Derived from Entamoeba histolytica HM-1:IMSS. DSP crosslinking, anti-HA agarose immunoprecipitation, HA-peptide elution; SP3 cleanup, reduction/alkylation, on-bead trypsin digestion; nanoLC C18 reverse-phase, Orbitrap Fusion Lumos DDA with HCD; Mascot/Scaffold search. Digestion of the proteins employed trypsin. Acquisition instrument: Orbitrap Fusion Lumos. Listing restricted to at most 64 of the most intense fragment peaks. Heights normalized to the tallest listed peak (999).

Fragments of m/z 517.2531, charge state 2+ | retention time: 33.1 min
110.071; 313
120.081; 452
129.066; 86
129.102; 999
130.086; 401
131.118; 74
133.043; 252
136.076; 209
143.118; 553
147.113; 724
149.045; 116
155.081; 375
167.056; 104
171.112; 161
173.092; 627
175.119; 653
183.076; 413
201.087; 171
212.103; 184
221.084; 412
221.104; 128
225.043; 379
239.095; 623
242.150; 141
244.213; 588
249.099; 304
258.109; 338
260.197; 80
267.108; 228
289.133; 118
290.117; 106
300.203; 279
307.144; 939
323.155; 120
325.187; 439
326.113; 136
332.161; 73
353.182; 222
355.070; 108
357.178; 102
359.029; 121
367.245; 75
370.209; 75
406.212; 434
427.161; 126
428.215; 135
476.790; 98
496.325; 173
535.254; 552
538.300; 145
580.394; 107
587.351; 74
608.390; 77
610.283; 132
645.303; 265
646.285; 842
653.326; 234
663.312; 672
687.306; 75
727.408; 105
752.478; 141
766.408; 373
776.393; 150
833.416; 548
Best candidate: EAGLQEVC(cam)K
ID confidence: secure
PTMs: carbamidomethylation on C8
Calculated monoisotopic mass: 1032.4910 Da
Backbone bonds with an ion: 7 of 8
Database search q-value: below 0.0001
Order not fixed by the main ion series: E1-A2
Peak assignments: internal-AG = 129.07; y1-H2O = 129.10; y1-NH3 = 130.09; immonium C(cam) = 133.04; internal-GL-CO = 143.12; y1 = 147.11; internal-GL = 171.11; a2 = 173.09; b2-H2O = 183.08; b2 = 201.09; internal-LQ = 242.15; b3 = 258.11; y2-H2O = 289.13; y2-NH3 = 290.12; y2 = 307.14; y5-H2O++ = 323.16; y5++ = 332.16; b4-H2O = 353.18; internal-QEV = 357.18; internal-AGLQ = 370.21; y3 = 406.21; internal-GLQE = 428.22; y4 = 535.25; b6-H2O = 610.28; y5-H2O = 645.30; y5-NH3 = 646.29; y5 = 663.31; y6 = 776.39; y7 = 833.42